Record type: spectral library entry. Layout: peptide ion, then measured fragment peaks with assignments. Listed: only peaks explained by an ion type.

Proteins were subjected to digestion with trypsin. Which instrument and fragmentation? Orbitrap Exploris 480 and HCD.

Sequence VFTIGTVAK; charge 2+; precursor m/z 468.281
```
m/z 120.080, Int. 100.0 "immonium F"
m/z 129.101, Int. 22.7 "y_1-H2O"
m/z 130.085, Int. 7.8 "y_1-NH3"
m/z 143.117, Int. 10.7 "int(IG-CO)"
m/z 147.112, Int. 15.4 "y_1"
m/z 171.112, Int. 4.4 "int(IG)"
m/z 187.143, Int. 9.2 "int(TI-CO)"
m/z 197.127, Int. 3.8 "int(TI-H2O)"
m/z 200.138, Int. 4.5 "y_2-H2O"
m/z 201.122, Int. 6.2 "y_2-NH3"
m/z 215.137, Int. 6.5 "int(TI)"
m/z 218.149, Int. 12.5 "y_2"
m/z 219.148, Int. 50.3 "a_2"
m/z 240.133, Int. 5.4 "int(GTV-H2O)"
m/z 247.143, Int. 16.1 "b_2"
m/z 249.123, Int. 3.5 "int(FT)"
m/z 258.143, Int. 3.6 "int(GTV)"
m/z 272.158, Int. 4.1 "int(TIG)"
m/z 317.216, Int. 7.8 "y_3"
m/z 329.179, Int. 3.7 "int(GTVA)"
m/z 330.178, Int. 4.5 "b_3-H2O"
m/z 373.209, Int. 3.4 "int(TIGT)"
m/z 409.740, Int. 3.5 "y_8-H2O(2+)"
m/z 475.284, Int. 20.8 "y_5"
m/z 588.368, Int. 12.7 "y_6"
m/z 689.414, Int. 32.8 "y_7"
m/z 818.475, Int. 6.2 "y_8-H2O"
m/z 836.485, Int. 9.0 "y_8"
```
Assignment confidence: 99%

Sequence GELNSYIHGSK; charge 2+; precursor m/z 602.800
```
m/z 110.071, Int. 70.6 "immonium H"
m/z 129.102, Int. 97.0 "y_1-H2O"
m/z 130.086, Int. 34.0 "y_1-NH3"
m/z 136.076, Int. 95.2 "immonium Y"
m/z 147.113, Int. 83.5 "y_1"
m/z 159.076, Int. 74.5 "a_2"
m/z 187.071, Int. 100.0 "b_2"
m/z 291.166, Int. 42.6 "y_3"
m/z 300.158, Int. 14.9 "b_3"
m/z 410.213, Int. 13.3 "y_4-H2O"
m/z 428.224, Int. 76.4 "y_4"
m/z 501.253, Int. 17.2 "y_9-NH3(2+)"
m/z 541.309, Int. 26.2 "y_5"
m/z 704.371, Int. 26.0 "y_6"
m/z 791.402, Int. 66.9 "y_7"
m/z 887.431, Int. 16.2 "y_8-H2O"
m/z 888.426, Int. 24.7 "y_8-NH3"
m/z 905.445, Int. 71.5 "y_8"
m/z 1018.531, Int. 24.9 "y_9"
```
Assignment confidence: 99%

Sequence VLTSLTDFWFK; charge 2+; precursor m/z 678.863
```
m/z 120.080, Int. 14.6 "immonium F"
m/z 129.101, Int. 9.1 "y_1-H2O"
m/z 130.085, Int. 5.8 "y_1-NH3"
m/z 147.112, Int. 12.2 "y_1"
m/z 159.090, Int. 11.1 "immonium W"
m/z 161.091, Int. 7.1 "int(TS-CO)"
m/z 171.075, Int. 5.1 "int(TS-H2O)"
m/z 173.127, Int. 4.0 "int(SL-CO)"
m/z 185.163, Int. 100.0 "a_2"
m/z 187.143, Int. 6.0 "int(LT-CO)"
m/z 189.086, Int. 6.2 "int(TS)"
m/z 197.127, Int. 2.9 "int(LT-H2O)"
m/z 201.122, Int. 4.4 "int(SL)"
m/z 213.158, Int. 43.5 "b_2"
m/z 215.138, Int. 8.3 "int(LT)"
m/z 284.159, Int. 9.9 "int(LTS-H2O)"
m/z 294.179, Int. 18.6 "y_2"
m/z 296.195, Int. 3.7 "b_3-H2O"
m/z 302.169, Int. 3.4 "int(LTS)"
m/z 306.157, Int. 4.4 "int(FW-CO)"
m/z 314.206, Int. 5.5 "b_3"
m/z 330.163, Int. 2.1 "int(LTD)"
m/z 334.152, Int. 6.9 "int(FW)"
m/z 364.147, Int. 7.6 "int(TDF)"
m/z 383.225, Int. 4.6 "b_4-H2O"
m/z 417.195, Int. 2.4 "int(SLTD)"
m/z 480.257, Int. 20.2 "y_3"
m/z 513.250, Int. 2.2 "y_8-H2O(2+)"
m/z 550.224, Int. 4.4 "int(TDFW)"
m/z 620.315, Int. 2.6 "y_10-H2O(2+)"
m/z 627.323, Int. 17.8 "y_4"
m/z 742.349, Int. 11.1 "y_5"
m/z 843.396, Int. 27.0 "y_6"
m/z 956.480, Int. 14.7 "y_7"
m/z 1025.503, Int. 2.6 "y_8-H2O"
m/z 1043.510, Int. 21.5 "y_8"
m/z 1126.544, Int. 3.7 "y_9-H2O"
m/z 1144.557, Int. 40.4 "y_9"
m/z 1257.644, Int. 4.4 "y_10"
```
Assignment confidence: 99%